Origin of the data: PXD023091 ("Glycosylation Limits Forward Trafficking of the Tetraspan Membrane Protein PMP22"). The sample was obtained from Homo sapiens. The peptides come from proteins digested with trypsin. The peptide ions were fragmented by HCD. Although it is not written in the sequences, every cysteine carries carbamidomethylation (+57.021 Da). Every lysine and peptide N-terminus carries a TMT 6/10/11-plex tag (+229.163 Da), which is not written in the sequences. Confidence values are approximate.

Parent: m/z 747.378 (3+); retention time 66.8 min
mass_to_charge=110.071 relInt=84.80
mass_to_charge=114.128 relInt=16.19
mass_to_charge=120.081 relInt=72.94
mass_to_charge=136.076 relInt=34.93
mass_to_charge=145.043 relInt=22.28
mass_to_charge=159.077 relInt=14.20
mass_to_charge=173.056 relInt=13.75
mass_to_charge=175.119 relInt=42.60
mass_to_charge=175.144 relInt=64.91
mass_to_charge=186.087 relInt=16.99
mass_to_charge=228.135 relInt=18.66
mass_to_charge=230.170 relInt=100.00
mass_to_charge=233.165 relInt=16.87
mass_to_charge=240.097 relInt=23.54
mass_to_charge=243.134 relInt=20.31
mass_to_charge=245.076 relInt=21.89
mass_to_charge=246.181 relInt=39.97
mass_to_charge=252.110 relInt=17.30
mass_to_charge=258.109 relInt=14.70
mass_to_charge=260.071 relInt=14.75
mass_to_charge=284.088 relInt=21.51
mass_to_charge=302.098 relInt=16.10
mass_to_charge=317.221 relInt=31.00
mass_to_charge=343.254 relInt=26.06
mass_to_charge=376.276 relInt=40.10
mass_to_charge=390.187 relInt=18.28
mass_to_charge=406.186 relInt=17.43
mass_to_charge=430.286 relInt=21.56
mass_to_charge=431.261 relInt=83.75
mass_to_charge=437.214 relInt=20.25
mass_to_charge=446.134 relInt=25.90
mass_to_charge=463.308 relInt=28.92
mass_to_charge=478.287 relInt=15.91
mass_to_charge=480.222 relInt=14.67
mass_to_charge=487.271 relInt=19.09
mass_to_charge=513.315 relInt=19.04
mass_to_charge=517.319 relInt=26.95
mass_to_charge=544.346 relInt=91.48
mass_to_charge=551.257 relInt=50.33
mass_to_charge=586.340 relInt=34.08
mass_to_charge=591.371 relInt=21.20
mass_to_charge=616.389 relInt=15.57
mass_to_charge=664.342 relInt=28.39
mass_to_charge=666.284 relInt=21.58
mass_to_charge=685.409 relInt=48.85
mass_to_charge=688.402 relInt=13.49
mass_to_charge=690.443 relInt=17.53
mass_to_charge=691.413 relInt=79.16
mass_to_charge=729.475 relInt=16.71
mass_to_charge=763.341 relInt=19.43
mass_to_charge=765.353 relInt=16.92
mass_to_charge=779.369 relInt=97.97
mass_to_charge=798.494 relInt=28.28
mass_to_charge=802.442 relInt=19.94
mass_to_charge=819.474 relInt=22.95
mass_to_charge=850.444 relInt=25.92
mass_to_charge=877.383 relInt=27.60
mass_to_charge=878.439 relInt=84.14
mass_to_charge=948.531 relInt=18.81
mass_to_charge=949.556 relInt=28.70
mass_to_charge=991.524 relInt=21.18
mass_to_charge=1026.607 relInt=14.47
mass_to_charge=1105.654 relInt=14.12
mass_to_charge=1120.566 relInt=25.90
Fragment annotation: 110.071 (imm. H); 175.119 (y1); 230.170 (cleaved tag); 406.186 (y3); 487.271 (b2); 586.340 (b3); 685.409 (b4); 763.341 (y6); 798.494 (b5); 877.383 (y7); 1026.607 (b7); 1120.566 (precursor(2+))
First choice: EQVVILDEAHNIEDCAR, probability 99%
Modified residues: only the fixed ones | Elemental formula: C91[13C]4H155N26[15N]O33S | Calculated mass: 2239.1106 Da | Intensity explained: 23% | Backbone bonds with an ion: 9 of 16 | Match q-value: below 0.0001 | Protein: Fanconi anemia group J protein (BRIP1, Q9BX63) | Position in protein: 387-403 | Organism: Homo sapiens | Measured neutral mass: 2239.112 Da